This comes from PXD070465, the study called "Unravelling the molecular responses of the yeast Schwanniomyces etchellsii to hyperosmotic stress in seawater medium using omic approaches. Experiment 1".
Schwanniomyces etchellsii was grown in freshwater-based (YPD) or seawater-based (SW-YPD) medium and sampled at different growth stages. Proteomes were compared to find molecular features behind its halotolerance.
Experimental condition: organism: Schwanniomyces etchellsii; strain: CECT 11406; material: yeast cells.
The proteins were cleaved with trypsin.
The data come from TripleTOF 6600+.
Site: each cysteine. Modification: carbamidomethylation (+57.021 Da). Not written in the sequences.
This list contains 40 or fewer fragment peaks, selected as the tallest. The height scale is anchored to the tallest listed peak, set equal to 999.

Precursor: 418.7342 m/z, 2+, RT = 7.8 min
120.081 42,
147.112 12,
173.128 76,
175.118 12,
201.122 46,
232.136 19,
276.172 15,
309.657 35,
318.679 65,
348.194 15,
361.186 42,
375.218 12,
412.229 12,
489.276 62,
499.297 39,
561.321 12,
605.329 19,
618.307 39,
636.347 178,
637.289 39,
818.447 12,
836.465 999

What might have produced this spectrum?
* SLFKEGR, probability 0.99

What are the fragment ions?
120.081: immonium F, 173.128: a2, 175.118: y1, 201.122: b2, 318.679: y5^2, 348.194: b3, 361.186: y3, 375.218: y6^2, 489.276: y4, 605.329: b5, 636.347: y5, 836.465: precursor

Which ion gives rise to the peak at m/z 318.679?
m/z 318.679 is y5^2: the last 5 residues (FKEGR), charge 2+.

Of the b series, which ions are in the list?
b2, b3 and b5.